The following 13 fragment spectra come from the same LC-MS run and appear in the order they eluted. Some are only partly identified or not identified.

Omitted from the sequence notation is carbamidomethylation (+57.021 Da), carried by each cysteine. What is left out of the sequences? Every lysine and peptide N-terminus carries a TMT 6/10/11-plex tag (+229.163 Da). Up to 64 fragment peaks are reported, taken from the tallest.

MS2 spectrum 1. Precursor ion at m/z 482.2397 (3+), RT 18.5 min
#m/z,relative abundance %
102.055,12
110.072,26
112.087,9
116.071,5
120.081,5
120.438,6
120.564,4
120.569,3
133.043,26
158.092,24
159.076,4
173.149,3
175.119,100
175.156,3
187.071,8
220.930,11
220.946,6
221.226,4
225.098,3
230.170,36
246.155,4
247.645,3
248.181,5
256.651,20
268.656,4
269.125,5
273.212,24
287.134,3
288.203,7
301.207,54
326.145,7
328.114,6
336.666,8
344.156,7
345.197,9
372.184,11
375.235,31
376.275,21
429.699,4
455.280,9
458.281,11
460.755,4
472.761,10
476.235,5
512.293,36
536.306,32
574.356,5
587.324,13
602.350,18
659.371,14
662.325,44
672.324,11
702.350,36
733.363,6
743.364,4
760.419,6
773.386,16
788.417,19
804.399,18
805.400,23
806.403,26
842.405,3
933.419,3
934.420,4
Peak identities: 175.119 y1, 288.203 y2, 375.235 y3, 512.293 y4, 256.651 y4^2, 672.324 y5, 336.666 y5^2, 743.364 y6, 372.184 y6^2, 429.699 y7^2, 345.197 b1, 458.281 b2, 587.324 b3, 702.350 b4, 773.386 b5, 933.419 b6, 158.092 y1-17, 247.645 y4-18^2, 476.235 p-18^3, 159.076 int. N[Deamidated]A-28, 187.071 int. N[Deamidated]A, 225.098 int. HS, 102.055 Imm-E, 110.072 Imm-H, 112.087 Imm-R-17, 133.043 Imm-C(cam), 230.170 intact tag
First choice: DLEN[Deamidated]ACHSLR (0.99)
Precursor mass error: -0.4 ppm
Order taken from the database: none

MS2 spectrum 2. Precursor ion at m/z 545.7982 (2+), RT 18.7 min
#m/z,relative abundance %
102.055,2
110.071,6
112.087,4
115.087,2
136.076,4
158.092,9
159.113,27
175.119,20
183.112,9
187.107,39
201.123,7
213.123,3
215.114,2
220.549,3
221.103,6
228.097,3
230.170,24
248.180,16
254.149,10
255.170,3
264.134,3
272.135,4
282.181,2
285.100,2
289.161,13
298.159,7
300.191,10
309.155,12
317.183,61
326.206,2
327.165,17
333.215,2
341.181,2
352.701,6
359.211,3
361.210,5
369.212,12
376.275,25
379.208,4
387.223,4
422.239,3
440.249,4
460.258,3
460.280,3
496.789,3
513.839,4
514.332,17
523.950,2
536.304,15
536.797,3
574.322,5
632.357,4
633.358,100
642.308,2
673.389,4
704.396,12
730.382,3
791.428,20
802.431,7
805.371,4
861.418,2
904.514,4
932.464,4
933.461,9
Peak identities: 175.119 y1, 289.161 y3, 730.382 y7, 361.210 b1, 460.280 b2, 574.322 b3, 673.389 b4, 802.431 b5, 158.092 y1-17, 215.114 y2-17, 272.135 y3-17, 333.215 a1, 536.797 p-18^2, 102.055 Imm-E, 112.087 Imm-R-17, 230.170 intact tag
First choice: MVNVEGGR (0.65)

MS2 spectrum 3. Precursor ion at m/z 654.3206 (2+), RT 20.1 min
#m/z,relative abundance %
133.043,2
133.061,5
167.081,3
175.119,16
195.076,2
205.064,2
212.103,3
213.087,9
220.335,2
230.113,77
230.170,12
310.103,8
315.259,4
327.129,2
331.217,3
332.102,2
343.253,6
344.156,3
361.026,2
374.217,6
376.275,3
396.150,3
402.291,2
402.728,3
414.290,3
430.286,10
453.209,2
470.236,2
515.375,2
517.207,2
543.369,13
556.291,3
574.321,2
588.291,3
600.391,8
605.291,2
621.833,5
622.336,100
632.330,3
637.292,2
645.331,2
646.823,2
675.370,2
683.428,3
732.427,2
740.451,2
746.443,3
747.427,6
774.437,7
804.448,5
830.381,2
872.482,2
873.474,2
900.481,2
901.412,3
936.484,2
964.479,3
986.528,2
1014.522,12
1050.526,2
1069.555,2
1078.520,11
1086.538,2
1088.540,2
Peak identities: 133.061 y1, 230.113 y2, 344.156 y3, 331.217 b1, 430.286 b2, 543.369 b3, 600.391 b4, 747.427 b5, 804.448 b6, 964.479 b7, 1078.520 b8, 212.103 y2-18, 213.087 y2-17, 327.129 y3-17, 683.428 b5-64, 740.451 b6-64, 900.481 b7-64, 1014.522 b8-64, 402.291 a2, 515.375 a3, 936.484 a7, 1050.526 a8, 332.102 int. GCN, 133.043 Imm-C(cam), 230.170 intact tag
First choice: TVIGM[Oxidation]GCNPN (0.99)
Precursor mass error: +4.1 ppm
Organism: Oceanidesulfovibrio marinus
Order taken from the database: none

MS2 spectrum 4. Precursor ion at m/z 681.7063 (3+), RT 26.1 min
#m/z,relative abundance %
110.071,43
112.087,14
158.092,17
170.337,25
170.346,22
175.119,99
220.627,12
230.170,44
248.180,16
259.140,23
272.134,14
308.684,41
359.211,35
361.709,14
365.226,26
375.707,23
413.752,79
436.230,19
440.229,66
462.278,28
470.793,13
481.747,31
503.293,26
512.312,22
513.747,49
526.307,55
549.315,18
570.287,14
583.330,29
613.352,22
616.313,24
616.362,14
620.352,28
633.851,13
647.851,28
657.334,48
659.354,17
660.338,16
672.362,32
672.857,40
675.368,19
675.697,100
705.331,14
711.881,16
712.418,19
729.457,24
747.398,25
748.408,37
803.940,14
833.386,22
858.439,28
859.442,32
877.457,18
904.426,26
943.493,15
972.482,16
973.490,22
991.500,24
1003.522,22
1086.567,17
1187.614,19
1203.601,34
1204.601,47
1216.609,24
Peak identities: 175.119 y1, 436.230 y3, 549.315 y4, 620.352 y5, 748.408 y6, 877.457 y7, 991.500 y8, 1216.609 y10, 657.334 y11^2, 616.362 b3, 308.684 b3^2, 365.226 b4^2, 413.752 b5^2, 462.278 b6^2, 526.307 b7^2, 583.330 b8^2, 647.851 b9^2, 711.881 b10^2, 747.398 b11^2, 803.940 b12^2, 158.092 y1-17, 272.134 y2-17, 859.442 y7-18, 973.490 y8-18, 712.418 b4-17, 675.368 p-18^3, 675.697 p-17^3, 112.087 Imm-R-17, 230.170 intact tag
First choice: RTELPPQNEQAIFNR selected as M+1 (0.99)
Organism: Oceanidesulfovibrio marinus
Order taken from the database: R1-E3, F13-N14

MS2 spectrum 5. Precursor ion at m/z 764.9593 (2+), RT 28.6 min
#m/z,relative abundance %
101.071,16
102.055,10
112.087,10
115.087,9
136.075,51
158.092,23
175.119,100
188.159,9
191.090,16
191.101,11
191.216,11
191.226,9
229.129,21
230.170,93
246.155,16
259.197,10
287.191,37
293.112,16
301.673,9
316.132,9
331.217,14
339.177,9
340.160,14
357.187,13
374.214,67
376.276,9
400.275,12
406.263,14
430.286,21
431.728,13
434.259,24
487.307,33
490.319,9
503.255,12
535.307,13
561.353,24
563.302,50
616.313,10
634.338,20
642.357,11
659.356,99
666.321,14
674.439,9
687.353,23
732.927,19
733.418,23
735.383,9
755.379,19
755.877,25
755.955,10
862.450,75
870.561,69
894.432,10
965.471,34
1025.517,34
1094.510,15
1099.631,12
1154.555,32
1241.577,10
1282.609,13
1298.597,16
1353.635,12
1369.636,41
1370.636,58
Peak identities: 376.276 y1, 490.319 y3, 561.353 y4, 674.439 y5, 870.561 y7, 1099.631 y10, 331.217 b1, 430.286 b2, 487.307 b3, 659.356 b5, 755.955 p-18^2, 230.170 intact tag
First choice: TVGGDPVIAGGK (0.99)
Precursor mass error: +0.9 ppm
Order taken from the database: G4-D5, P6-V7

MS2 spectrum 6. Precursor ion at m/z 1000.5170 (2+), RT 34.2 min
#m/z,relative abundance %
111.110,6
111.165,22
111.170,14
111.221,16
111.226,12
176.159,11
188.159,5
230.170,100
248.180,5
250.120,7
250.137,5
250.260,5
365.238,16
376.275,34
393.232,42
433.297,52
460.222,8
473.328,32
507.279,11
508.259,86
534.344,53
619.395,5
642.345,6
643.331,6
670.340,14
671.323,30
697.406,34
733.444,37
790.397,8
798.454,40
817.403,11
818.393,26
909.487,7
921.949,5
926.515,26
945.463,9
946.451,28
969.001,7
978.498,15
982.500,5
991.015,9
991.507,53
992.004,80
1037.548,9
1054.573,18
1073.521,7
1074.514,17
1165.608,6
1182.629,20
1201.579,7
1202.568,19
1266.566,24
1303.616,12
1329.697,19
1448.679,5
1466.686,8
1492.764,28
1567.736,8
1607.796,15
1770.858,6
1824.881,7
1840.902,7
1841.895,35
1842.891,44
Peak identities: 376.275 y1, 433.297 y2, 534.344 y3, 697.406 y4, 798.454 y5, 926.515 y6, 1054.573 y7, 1182.629 y8, 1329.697 y9, 1492.764 y10, 1607.796 y11, 393.232 b1, 508.259 b2, 671.323 b3, 818.393 b4, 946.451 b5, 1074.514 b6, 1202.568 b7, 1303.616 b8, 1466.686 b9, 1567.736 b10, 909.487 y6-17, 1037.548 y7-17, 1165.608 y8-17, 1448.679 b9-18, 365.238 a1, 643.331 a3, 790.397 a4, 991.507 p-18^2, 992.004 p-17^2, 230.170 intact tag
First choice: YN[Deamidated]YFQQQTYTGK (0.99)
Precursor mass error: +5.1 ppm
Order taken from the database: none

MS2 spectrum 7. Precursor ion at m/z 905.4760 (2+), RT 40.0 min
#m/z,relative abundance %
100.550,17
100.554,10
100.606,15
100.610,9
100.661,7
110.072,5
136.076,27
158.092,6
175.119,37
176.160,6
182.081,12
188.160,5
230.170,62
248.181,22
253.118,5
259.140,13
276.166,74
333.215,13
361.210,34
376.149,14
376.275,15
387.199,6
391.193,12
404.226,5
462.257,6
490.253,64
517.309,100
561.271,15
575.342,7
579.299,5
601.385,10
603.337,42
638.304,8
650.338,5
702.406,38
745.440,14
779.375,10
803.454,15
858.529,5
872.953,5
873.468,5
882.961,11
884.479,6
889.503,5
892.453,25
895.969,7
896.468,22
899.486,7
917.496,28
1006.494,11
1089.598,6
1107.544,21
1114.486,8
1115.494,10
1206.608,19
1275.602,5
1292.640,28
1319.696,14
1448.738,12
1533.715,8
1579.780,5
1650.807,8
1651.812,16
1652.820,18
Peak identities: 175.119 y1, 276.166 y2, 404.226 y3, 517.309 y4, 892.453 y7, 1006.494 y8, 1107.544 y9, 1206.608 y10, 1319.696 y11, 1448.738 y12, 361.210 b1, 490.253 b2, 603.337 b3, 702.406 b4, 803.454 b5, 917.496 b6, 1292.640 b9, 158.092 y1-17, 259.140 y2-17, 387.199 y3-17, 899.486 b6-18, 1275.602 b9-17, 333.215 a1, 462.257 a2, 575.342 a3, 889.503 a6, 895.969 p-18^2, 896.468 p-17^2, 376.149 int. PYD, 136.076 Imm-Y, 230.170 intact tag
First choice: MEIVTNPYDLQTR selected as M+1 (0.99)
Organism: Oceanidesulfovibrio marinus
Order taken from the database: P7-D9

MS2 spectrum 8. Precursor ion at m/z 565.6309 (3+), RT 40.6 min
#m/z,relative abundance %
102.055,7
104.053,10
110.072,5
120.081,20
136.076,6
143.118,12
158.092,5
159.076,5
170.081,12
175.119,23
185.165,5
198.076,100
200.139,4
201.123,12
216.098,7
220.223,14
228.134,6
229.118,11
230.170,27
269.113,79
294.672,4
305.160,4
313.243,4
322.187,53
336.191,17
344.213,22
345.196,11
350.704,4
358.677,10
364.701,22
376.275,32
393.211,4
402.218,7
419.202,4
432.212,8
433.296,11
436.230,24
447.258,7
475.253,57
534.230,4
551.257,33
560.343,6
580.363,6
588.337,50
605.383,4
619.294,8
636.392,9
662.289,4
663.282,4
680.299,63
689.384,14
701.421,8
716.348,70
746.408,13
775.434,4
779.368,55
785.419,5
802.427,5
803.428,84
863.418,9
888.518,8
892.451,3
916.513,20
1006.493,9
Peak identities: 175.119 y1, 322.187 y2, 436.230 y3, 551.257 y4, 680.299 y5, 779.368 y6, 892.451 y7, 1006.493 y9, 344.213 b1, 475.253 b2, 588.337 b3, 689.384 b4, 746.408 b5, 803.428 b6, 916.513 b7, 158.092 y1-17, 305.160 y2-17, 419.202 y3-17, 534.230 y4-17, 662.289 y5-18, 785.419 b6-18, 447.258 a2, 560.343 a3, 775.434 a6, 888.518 a7, 159.076 int. TG, 201.123 int. VE-28, 216.098 int. TGG, 228.134 int. GGI, 229.118 int. VE, 102.055 Imm-E, 104.053 Imm-M, 120.081 Imm-F, 230.170 intact tag
First choice: NMLTGGIVEN[Deamidated]NFR (0.95)
Precursor mass error: +2.8 ppm
Organism: Oceanidesulfovibrio marinus
Order taken from the database: none

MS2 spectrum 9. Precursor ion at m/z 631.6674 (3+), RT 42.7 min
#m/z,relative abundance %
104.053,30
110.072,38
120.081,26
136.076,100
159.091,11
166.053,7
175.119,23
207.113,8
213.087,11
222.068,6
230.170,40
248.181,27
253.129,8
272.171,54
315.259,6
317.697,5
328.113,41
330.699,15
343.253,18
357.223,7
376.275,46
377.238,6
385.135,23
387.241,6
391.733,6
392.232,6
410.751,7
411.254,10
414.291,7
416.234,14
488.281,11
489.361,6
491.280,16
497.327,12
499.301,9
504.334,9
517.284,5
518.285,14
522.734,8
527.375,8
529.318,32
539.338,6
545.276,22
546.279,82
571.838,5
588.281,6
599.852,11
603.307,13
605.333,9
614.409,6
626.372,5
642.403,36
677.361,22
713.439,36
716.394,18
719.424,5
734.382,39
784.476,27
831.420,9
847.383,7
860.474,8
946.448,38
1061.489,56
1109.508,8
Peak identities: 175.119 y1, 488.281 y4, 603.307 y5, 716.394 y6, 831.420 y7, 946.448 y8, 1109.508 y9, 416.234 b2, 529.318 b3, 642.403 b4, 713.439 b5, 784.476 b6, 614.409 a4, 136.076 Imm-Y, 230.170 intact tag
First choice: GELIAAYN[Deamidated]DIDEIAR (0.90)
Precursor mass error: +3.9 ppm
Organism: Oceanidesulfovibrio marinus
Order taken from the database: G1-E2, E12-A14

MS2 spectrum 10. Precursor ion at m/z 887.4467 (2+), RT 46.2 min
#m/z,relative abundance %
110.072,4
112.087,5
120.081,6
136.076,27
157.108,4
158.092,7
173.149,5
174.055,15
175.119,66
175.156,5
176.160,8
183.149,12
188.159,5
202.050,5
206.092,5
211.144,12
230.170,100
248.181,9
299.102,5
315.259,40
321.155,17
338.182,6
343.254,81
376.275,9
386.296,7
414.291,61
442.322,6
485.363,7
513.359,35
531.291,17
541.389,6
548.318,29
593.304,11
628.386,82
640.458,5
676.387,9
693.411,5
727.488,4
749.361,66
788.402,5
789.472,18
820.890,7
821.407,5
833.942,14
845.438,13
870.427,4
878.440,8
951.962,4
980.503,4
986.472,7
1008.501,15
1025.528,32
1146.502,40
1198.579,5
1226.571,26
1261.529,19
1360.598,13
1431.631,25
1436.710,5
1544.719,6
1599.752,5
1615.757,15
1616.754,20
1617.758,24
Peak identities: 175.119 y1, 338.182 y2, 548.318 y4, 986.472 y7, 1146.502 y8, 1261.529 y9, 1360.598 y10, 1431.631 y11, 343.254 b1, 414.291 b2, 513.359 b3, 628.386 b4, 845.438 b6, 1008.501 b7, 1226.571 b8, 1436.710 b10, 157.108 y1-18, 158.092 y1-17, 321.155 y2-17, 531.291 y4-17, 749.361 y5-17, 315.259 a1, 386.296 a2, 485.363 a3, 980.503 a7, 1198.579 a8, 878.440 p-18^2, 183.149 int. PL-28, 211.144 int. PL, 112.087 Imm-R-17, 136.076 Imm-Y, 230.170 intact tag
First choice: LAVDCGYW[Dioxidation]PLYR (0.90)
Precursor mass error: +1.7 ppm
Organism: Oceanidesulfovibrio marinus
Order taken from the database: P9-L10

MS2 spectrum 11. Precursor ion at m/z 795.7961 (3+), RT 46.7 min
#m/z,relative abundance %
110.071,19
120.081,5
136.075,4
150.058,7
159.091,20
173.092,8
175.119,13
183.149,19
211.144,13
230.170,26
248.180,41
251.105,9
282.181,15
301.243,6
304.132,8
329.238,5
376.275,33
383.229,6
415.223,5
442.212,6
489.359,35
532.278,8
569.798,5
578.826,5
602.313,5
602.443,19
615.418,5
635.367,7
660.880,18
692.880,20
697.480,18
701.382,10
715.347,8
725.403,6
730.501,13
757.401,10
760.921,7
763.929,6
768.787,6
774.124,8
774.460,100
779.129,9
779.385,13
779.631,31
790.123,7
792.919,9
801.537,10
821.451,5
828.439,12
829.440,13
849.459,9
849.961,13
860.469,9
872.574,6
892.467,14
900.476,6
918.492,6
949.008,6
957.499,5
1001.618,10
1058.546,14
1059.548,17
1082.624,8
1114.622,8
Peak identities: 376.275 y1, 489.359 y2, 602.443 y3, 730.501 y4, 801.537 y5, 872.574 y6, 1001.618 y7, 442.212 b2, 578.826 b6^2, 635.367 b7^2, 692.880 b8^2, 757.401 b9^2, 792.919 b10^2, 828.439 b11^2, 892.467 b12^2, 949.008 b13^2, 774.460 p-64^3, 790.123 p-17^3, 230.170 intact tag
First choice: D[Dehydrated]DM[Oxidation]KPILDEAAQIIK (0.45) / DD[Dehydrated]M[Oxidation]KPILDEAAQIIK (0.45)
Localization is not certain.
Organism: Oceanidesulfovibrio marinus

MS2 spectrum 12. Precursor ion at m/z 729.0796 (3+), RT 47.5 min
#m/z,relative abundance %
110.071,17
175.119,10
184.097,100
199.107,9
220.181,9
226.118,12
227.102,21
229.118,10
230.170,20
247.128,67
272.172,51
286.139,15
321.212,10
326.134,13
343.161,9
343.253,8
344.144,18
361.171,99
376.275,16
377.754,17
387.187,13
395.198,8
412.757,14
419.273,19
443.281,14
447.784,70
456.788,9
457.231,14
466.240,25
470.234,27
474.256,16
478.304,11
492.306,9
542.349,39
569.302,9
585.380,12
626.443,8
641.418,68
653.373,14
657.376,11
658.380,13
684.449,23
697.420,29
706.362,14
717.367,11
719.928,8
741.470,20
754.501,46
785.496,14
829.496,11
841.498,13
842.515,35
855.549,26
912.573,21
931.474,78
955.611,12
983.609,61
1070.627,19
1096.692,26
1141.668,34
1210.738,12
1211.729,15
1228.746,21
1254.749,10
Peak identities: 175.119 y1, 272.172 y2, 470.234 y4, 569.302 y5, 706.362 y6, 931.474 y8, 466.240 y8^2, 343.253 b1, 585.380 b3, 684.449 b4, 785.496 b5, 842.515 b6, 955.611 b7, 1070.627 b8, 1141.668 b9, 1254.749 b10, 457.231 y8-18^2, 286.139 int. GID, 387.187 int. EVTG, 110.071 Imm-H, 230.170 intact tag
First choice: LLEVTGIDAIPQHVS[Dehydrated]EPR (0.50) / LLEVTGIDAIPQHVSE[Dehydrated]PR (0.40)
Localization is not certain.
Organism: Oceanidesulfovibrio marinus

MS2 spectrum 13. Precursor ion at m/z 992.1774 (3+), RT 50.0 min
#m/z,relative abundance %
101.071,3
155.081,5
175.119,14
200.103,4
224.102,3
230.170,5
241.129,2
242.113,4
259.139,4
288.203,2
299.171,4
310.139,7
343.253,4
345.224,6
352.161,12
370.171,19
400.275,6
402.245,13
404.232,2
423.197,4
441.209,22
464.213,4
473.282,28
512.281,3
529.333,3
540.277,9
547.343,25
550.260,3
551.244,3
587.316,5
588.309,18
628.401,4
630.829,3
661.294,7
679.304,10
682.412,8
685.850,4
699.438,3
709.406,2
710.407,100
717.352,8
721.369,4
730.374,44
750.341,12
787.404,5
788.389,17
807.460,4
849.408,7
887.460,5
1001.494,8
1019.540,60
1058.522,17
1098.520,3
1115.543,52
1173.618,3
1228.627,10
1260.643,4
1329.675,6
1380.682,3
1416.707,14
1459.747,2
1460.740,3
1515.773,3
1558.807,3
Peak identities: 175.119 y1, 288.203 y2, 345.224 y3, 402.245 y4, 473.282 y5, 588.309 y6, 717.352 y7, 788.389 y8, 887.460 y9, 1001.494 y10, 1058.522 y11, 1115.543 y12, 1228.627 y13, 1329.675 y14, 1416.707 y15, 1515.773 y16, 400.275 b2, 547.343 b3, 710.407 b4, 807.460 b5, 1019.540 b7, 1173.618 b9, 1260.643 b10, 1459.747 b12, 1558.807 b13, 1098.520 y12-17, 529.333 b3-18, 682.412 a4, 155.081 int. PG, 200.103 int. QA, 224.102 int. PGS-18, 242.113 int. PGS, 299.171 int. QAV, 310.139 int. PPD, 370.171 int. PGSQ, 441.209 int. PGSQA, 464.213 int. PPDPG, 540.277 int. PGSQAV, 551.244 int. PPDPGS, 101.071 Imm-Q, 230.170 intact tag, 1460.740 b12 13C
First choice: GLFYPPDPGSQAVSTLGGNVAEN[Deamidated]AGGLR (0.99)
Precursor mass error: +2.3 ppm
Organism: Oceanidesulfovibrio marinus
Order taken from the database: G1-L2, P6-D7, P8-G9, Q11-A12

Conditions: Species: Oceanidesulfovibrio marinus. Experimental condition: run type: fraction series; strain: CS1; material: cells. Proteins were subjected to digestion with trypsin. Peptides were fragmented with HCD and the spectra were recorded on Q Exactive Plus.